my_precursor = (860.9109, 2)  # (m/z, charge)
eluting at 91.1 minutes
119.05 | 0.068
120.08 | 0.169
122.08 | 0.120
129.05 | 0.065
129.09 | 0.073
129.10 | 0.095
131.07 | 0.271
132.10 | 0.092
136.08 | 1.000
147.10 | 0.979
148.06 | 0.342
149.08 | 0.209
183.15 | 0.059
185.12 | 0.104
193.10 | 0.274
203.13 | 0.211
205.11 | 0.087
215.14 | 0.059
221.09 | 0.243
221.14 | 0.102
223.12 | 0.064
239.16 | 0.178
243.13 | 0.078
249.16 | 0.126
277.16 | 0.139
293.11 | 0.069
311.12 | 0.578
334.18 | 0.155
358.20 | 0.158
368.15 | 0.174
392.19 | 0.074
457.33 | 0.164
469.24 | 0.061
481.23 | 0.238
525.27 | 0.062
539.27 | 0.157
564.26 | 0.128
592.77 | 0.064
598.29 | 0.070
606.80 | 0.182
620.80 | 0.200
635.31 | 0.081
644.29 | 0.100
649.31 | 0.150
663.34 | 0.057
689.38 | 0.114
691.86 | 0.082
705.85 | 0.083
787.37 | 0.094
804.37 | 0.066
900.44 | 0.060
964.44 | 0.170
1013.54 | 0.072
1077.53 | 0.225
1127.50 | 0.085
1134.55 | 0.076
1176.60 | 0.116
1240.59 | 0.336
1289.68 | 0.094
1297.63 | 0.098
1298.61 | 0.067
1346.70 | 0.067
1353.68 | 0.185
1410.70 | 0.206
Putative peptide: IPSKM(ox)DFELYLGYE, 0.99
Chemical formula: C80H117N15O25S | Precursor error: +0.4 ppm | Explained intensity: 56% | Cleavages seen: 7 of 13 | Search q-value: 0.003 | Residues the ladder does not order: P2-E8
Ion assignments: 120.08: Imm-F, 136.08: Imm-Y, 148.06: y1, 183.15: a2, 193.10: internal-GY-CO, 215.14: internal-EL-CO, 221.09: internal-GY, 243.13: internal-EL, 249.16: internal-LY-CO, 277.16: internal-LY, 293.11: y2-H2O, 311.12: y2, 334.18: internal-YLG, 368.15: y3, 481.23: y4, 539.27: b9 2+, 620.80: b10 2+, 644.29: y5, 705.85: b12 2+, 804.37: y13 2+, 900.44: b8-CH4SO, 964.44: b8, 1013.54: b9-CH4SO, 1077.53: b9, 1176.60: b10-CH4SO, 1240.59: b10, 1289.68: b11-CH4SO, 1346.70: b12-CH4SO, 1353.68: b11, 1410.70: b12

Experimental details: This sample is of Homo sapiens origin. Was there a digestion step? No, the peptides were measured without protease treatment. Measured on Q Exactive (HCD).